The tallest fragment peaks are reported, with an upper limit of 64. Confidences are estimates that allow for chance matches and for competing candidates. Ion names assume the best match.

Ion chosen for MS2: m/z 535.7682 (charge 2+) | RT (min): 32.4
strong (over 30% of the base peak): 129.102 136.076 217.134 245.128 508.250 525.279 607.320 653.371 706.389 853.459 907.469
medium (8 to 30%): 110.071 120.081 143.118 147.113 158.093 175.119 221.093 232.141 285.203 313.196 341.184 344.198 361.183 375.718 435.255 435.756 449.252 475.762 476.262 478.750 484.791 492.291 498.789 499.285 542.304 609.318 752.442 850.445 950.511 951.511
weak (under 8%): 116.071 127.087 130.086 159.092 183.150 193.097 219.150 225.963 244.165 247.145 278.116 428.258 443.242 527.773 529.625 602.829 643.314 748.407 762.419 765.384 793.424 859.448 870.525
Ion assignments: y(1) +R 175.119; y(4) +FGL 492.291; y(5) +D 607.320; y(6) +V 706.389; y(7) +S 793.424; y(8) +G 850.445; y(9) +G 907.469; b(2) +YG 221.093; b(3) +G 278.116; y(1)-NH3 158.093; a(2) 193.097; imm. F 120.081; imm. Y 136.076
Call: YGGSVDFGLR - 99%
Modifications: none
Monoisotopic mass: 1069.5193 Da
Precursor mass error: +2.4 ppm
Explained intensity: 31%
Observed mass: 1069.522 Da
Residues the ladder does not order: F7-L9

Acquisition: Sample origin: Scophthalmus maximus. The proteins were cleaved with trypsin. Fragment spectra were generated by HCD and measured on Q Exactive HF.